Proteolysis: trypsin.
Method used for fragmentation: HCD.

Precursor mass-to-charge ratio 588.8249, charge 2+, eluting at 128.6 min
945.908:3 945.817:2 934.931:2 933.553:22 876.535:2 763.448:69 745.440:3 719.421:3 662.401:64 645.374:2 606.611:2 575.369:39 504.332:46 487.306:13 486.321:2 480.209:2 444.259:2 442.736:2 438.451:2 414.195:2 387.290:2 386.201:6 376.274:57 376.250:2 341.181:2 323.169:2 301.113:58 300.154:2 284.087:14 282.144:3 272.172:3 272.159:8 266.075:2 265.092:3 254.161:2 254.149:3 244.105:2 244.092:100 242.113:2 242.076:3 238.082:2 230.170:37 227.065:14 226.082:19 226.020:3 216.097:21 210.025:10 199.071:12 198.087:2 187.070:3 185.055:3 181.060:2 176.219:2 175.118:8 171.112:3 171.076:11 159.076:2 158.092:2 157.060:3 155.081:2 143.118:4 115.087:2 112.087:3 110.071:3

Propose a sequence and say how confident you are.
NEGLTSAQK[TMT6plex]
Confidence in the match: 0.99
Other possibilities: none

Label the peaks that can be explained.
- 143.12: internal GL-CO
- 159.08: internal SA
- 171.11: internal GL
- 187.07: internal EG
- 216.10: a2
- 226.08: b2-H2O
- 227.07: b2-NH3
- 230.17: cleaved tag
- 244.09: b2
- 254.15: internal GLT-H2O
- 272.16: internal GLT
- 282.14: internal EGL-H2O
- 284.09: b3-NH3
- 300.15: internal EGL
- 301.11: b3
- 376.27: y1
- 386.20: a4
- 414.20: b4
- 486.32: y2-H2O
- 487.31: y2-NH3
- 504.33: y2
- 575.37: y3
- 645.37: y4-NH3
- 662.40: y4
- 745.44: y5-H2O
- 763.45: y5
- 876.54: y6
- 933.55: y7

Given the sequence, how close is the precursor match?
The error is +0.3 ppm, given a calculated m/z of 588.8247.